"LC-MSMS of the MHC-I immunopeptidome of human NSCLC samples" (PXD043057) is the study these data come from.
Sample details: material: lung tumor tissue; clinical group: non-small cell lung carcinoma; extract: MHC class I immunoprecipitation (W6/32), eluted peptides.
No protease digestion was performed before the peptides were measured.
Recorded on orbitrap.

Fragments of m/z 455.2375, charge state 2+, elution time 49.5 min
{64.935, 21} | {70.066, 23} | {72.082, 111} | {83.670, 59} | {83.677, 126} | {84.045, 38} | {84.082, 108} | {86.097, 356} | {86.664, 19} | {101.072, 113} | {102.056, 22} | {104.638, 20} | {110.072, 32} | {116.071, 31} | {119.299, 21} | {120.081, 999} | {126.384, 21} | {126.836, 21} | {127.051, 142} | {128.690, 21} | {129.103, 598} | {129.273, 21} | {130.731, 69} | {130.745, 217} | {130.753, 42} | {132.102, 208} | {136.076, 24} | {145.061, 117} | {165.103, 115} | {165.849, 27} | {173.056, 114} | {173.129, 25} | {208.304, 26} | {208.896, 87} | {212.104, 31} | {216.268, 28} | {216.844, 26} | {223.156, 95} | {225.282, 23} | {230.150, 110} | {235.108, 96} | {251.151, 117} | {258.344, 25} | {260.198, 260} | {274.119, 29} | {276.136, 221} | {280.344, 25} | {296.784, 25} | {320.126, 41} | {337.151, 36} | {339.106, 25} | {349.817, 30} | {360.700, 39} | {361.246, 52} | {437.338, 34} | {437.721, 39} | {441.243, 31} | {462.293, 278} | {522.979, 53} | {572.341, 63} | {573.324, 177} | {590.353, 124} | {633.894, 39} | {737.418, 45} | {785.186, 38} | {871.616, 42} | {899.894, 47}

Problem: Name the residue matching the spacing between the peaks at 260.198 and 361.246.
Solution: Observed 101.048, residue mass 101.048, matched to threonine (T).

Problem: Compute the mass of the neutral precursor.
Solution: 908.460 Da, which is the difference m/z − 1.00728 multiplied by 2.

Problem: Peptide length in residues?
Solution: Residues: 8.

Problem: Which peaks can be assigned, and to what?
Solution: y1 +L 132.102, y2 +K 260.198, y3 +T 361.246, y4 +T 462.293, y5 +Q 590.353, y6 +F 737.418, b2 +GD 173.056, b3 +F 320.126, y5-H2O 572.341, y5-NH3 573.324, y6-NH3²⁺ 360.700, a2 145.061, TK internal 230.150, FQ internal 276.136, Q-NH3 immonium 84.045, K-NH3 immonium 84.082, L/I immonium 86.097, Q immonium 101.072, F immonium 120.081

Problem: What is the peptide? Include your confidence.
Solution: GDFQTTKL
Chance of being right: 0.99
Lower-ranked matches: nothing close

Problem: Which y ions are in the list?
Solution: y1, y2, y3, y4, y5 and y6.

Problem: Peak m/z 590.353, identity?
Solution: m/z 590.353 corresponds to y5, i.e. the last 5 residues (QTTKL), charge 1+.

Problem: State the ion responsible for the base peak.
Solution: m/z 120.081 is labelled F immonium, which refers to the immonium ion of phenylalanine.